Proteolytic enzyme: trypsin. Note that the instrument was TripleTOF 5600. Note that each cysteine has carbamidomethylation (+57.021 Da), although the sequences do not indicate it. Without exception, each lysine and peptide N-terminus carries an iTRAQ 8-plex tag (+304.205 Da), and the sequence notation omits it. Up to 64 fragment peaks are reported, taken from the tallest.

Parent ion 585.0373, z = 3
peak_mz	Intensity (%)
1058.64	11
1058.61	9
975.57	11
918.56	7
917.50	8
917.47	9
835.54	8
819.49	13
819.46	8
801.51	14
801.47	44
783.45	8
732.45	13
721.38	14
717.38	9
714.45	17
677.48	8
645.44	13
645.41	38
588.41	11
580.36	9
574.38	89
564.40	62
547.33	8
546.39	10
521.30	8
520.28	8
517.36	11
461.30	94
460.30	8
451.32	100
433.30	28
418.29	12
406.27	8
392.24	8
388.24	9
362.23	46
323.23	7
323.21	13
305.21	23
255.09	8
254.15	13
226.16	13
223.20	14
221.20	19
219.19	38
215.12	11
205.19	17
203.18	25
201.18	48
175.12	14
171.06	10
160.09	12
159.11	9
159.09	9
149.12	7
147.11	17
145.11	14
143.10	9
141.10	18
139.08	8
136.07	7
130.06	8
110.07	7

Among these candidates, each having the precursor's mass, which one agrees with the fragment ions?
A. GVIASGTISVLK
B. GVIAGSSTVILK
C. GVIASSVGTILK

GVIASSVGTILK, candidate C.

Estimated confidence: 0.99
Ions assigned: [(451.32, "y1"), (564.40, "y2"), (677.48, "y3"), (362.23, "b1"), (461.30, "b2"), (574.38, "b3"), (645.41, "b4"), (732.45, "b5"), (819.49, "b6"), (918.56, "b7"), (975.57, "b8"), (714.45, "b5-H2O"), (801.47, "b6-H2O"), (1058.61, "b9-H2O"), (433.30, "a2"), (546.39, "a3"), (305.21, "cleaved tag")]